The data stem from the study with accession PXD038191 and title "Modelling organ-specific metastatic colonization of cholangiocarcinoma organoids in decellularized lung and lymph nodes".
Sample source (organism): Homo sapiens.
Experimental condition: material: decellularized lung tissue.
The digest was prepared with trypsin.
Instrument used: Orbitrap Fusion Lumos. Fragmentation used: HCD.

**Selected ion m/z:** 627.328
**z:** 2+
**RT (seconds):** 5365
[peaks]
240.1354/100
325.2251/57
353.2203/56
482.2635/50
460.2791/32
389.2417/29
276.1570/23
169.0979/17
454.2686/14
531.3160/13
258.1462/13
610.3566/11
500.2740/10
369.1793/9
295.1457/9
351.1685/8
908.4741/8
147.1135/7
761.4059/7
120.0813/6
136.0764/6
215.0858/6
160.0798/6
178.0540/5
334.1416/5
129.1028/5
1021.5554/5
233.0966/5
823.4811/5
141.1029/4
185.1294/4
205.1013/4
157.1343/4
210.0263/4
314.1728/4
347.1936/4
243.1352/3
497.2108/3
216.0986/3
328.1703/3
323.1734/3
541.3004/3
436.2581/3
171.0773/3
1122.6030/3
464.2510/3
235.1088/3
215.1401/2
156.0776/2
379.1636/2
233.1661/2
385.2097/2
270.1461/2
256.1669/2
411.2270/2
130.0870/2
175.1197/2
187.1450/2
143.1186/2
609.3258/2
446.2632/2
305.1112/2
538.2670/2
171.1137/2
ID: MTLFSDLVAEK
Match probability: 99%
Other candidates: none
Theoretical neutral mass: 1252.6373 Da | Backbone bonds with an ion: 8 of 10 | Protein match: Collagen alpha-2(VI) chain (COL6A2, P12110) | Protein's organism: Homo sapiens | Observed mass: 1252.641 Da | Residues whose order the peaks leave open: S5-L7
Labelled peaks:
120.0813: F immonium
129.1028: y(1)-H2O+
130.0870: y(1)-NH3+
147.1135: y(1)+
205.1013: a(2)+
215.0858: b(2)-H2O+
233.0966: b(2)+
258.1462: y(2)-H2O+
276.1570: y(2)+
328.1703: b(3)-H2O+
347.1936: y(3)+
446.2632: y(4)+
761.4059: y(7)+
908.4741: y(8)+
1021.5554: y(9)+
1122.6030: y(10)+